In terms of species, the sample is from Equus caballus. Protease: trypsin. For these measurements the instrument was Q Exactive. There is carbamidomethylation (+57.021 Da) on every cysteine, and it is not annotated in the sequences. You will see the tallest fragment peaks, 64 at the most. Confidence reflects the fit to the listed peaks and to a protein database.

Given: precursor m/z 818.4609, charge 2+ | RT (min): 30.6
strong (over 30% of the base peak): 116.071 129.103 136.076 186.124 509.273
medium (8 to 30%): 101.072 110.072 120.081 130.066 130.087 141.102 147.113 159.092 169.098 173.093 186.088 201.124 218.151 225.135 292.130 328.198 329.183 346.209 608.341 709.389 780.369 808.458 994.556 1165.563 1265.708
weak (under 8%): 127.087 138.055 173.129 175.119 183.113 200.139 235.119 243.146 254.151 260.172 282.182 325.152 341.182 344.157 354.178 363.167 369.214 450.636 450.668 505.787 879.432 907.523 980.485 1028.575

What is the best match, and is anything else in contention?
GKGQGTLSVVTVYQAK 99%

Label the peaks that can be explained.
147.113: y(1), 218.151: y(2), 346.209: y(3), 509.273: y(4), 608.341: y(5), 709.389: y(6), 808.458: y(7), 907.523: y(8), 994.556: y(9), 1265.708: y(12), 186.124: b(2), 243.146: b(3), 1028.575: b(11), 129.103: y(1)-18, 130.087: y(1)-17, 200.139: y(2)-18, 201.124: y(2)-17, 328.198: y(3)-18, 329.183: y(3)-17, 169.098: b(2)-17, 225.135: b(3)-18, 354.178: b(4)-17, 505.787: b(11)-18^2, 186.088: internal GQ, 292.130: internal YQ, 344.157: internal GQGT, 363.167: internal YQA, 101.072: immonium Q, 136.076: immonium Y

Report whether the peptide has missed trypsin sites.
1; cleavage was missed after K2.

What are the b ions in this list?
b2, b3 and b11.